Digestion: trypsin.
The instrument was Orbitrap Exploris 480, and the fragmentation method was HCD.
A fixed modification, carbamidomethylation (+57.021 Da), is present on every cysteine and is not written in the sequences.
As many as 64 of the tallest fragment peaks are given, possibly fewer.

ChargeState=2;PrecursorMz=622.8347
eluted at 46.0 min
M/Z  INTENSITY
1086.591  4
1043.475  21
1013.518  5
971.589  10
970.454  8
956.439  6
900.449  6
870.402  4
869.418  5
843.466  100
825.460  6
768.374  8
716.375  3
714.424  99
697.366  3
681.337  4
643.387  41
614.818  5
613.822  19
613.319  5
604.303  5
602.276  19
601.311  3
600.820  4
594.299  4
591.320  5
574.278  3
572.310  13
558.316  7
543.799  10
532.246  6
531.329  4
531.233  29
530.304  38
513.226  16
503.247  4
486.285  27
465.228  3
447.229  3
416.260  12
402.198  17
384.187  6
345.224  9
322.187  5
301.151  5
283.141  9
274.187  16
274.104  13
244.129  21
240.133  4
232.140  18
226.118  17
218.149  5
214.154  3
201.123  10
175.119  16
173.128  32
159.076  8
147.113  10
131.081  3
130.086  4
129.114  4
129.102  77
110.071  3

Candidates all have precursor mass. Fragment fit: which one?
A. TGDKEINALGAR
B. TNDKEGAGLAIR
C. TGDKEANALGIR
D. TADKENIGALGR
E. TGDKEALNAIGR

E fits best. Matched b and y ions stand at 12 for A, 2 for B, 15 for C, 7 for D and 18 for E.

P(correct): 99%
Peaks accounted for: 843.47 y8+; 714.42 y7+; 643.39 y6+; 530.30 y5+; 486.29 y9++; 244.13 int. DK; 613.82 p-H2O++; 602.28 b6+; 232.14 y2+; 402.20 b4+; 513.23 b5-H2O+; 175.12 y1+; 274.10 b3+; 572.31 y11++; 416.26 y4+; 543.80 y10++; 345.22 y3+; 159.08 b2+; 384.19 b4-H2O+; 900.45 b9+; 825.46 y8-H2O+; 1013.52 b10+; 301.15 int. GDK; 129.11 imm R; 1086.59 y10+; 131.08 a2+; 574.28 a6+